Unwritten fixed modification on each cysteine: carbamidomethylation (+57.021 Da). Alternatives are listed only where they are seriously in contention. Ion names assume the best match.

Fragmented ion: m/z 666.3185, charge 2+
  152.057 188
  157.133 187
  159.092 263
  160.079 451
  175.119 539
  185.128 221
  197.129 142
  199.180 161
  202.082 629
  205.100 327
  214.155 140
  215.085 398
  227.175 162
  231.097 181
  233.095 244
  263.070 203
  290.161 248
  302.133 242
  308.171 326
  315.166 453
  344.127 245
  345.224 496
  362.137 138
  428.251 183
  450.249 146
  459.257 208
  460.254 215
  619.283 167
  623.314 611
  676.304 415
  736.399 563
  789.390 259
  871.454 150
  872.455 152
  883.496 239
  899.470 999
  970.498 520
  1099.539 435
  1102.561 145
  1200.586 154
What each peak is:
y1 175.119
a2 205.100
b2-H2O 215.085
internal TE 231.097
b2 233.095
internal TEA 302.133
b3-H2O 344.127
y3 345.224
b3 362.137
y4 460.254
y5 623.314
y6 736.399
y8 970.498
y9 1099.539
y10 1200.586
Possible identities:
#1 MTEAYIYDAVR [99%]
Modifications: none
Matched intensity: 44%
Cleavages seen: 8 of 10
Species: Ruegeria pomeroyi
Neutral mass: 1330.622 Da
Probable co-eluting peptide: SNILLIGPTGCGK (2+, m/z 665.36): b2 202.082, b3 315.166, b4 428.251, y6 619.283, y7 676.304, y8 789.390

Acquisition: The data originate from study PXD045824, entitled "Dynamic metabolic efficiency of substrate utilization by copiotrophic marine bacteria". Organisms in this study: Alteromonas macleodii and Ruegeria pomeroyi DSS-3. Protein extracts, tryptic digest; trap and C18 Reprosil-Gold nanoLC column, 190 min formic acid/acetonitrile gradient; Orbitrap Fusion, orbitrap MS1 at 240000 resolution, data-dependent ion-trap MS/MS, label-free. Sample conditions: strain: DSS-3; material: cells; medium: glucose + acetate. The protein sample was treated with trypsin for digestion. Measurements were performed with Orbitrap Fusion as the instrument.